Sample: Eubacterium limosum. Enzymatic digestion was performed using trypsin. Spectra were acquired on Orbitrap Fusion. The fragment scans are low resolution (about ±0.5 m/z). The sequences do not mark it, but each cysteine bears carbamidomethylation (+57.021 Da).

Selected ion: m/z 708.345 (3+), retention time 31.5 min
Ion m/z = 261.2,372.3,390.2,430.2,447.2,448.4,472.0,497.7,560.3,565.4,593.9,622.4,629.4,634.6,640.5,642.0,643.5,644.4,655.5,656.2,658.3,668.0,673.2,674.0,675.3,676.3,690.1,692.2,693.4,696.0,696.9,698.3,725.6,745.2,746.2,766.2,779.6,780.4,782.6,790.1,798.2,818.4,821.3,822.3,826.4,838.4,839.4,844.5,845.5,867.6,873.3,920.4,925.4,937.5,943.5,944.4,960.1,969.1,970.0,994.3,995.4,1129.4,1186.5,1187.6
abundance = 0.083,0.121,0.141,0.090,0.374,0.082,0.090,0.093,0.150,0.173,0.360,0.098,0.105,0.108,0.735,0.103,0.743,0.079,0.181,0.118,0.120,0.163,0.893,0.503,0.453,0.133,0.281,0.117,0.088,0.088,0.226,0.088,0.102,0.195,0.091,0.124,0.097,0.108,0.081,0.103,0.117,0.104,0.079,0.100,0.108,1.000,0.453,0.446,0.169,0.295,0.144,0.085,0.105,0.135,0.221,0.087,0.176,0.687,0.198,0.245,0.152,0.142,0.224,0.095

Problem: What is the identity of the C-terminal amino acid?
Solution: Lysine [K].

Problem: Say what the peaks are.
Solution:
m/z 261.2: y2
m/z 390.2: y3
m/z 447.2: y4
m/z 560.3: y5
m/z 675.3: y6
m/z 838.4: y7
m/z 937.5: y8
m/z 994.3: y9
m/z 497.7: y9 2+
m/z 640.5: y12 2+
m/z 690.1: y13 2+
m/z 725.6: y14 2+
m/z 969.1: y18 2+
m/z 745.2: b7
m/z 844.5: b8
m/z 943.5: b9
m/z 1129.4: b11
m/z 565.4: b11 2+
m/z 1186.5: b12
m/z 593.9: b12 2+
m/z 643.5: b13 2+
m/z 782.6: b15 2+
m/z 867.6: b17 2+
m/z 430.2: y4-NH3
m/z 658.3: y6-NH3
m/z 821.3: y7-NH3
m/z 920.4: y8-NH3
m/z 656.2: b6-H2O
m/z 826.4: b8-H2O
m/z 925.4: b9-H2O
m/z 676.3: y6 13C
m/z 746.2: b7 13C
m/z 839.4: y7 13C
m/z 845.5: b8 13C
m/z 944.4: b9 13C
m/z 995.4: y9 13C
m/z 1187.6: b12 13C

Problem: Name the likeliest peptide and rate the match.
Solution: SVEETQAVVDAGVYDLGENK, 99%

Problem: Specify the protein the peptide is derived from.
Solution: Pyridoxal phosphate homeostasis protein (B2M23_09955, A0AAC9QUB6), residues 31 to 50 (not unique: other genes encoding it, 1).

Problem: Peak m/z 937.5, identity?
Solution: The ion y8 accounts for m/z 937.5: the last 8 residues (VYDLGENK), charge 1+.

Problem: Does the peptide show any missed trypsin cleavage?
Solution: Zero missed sites.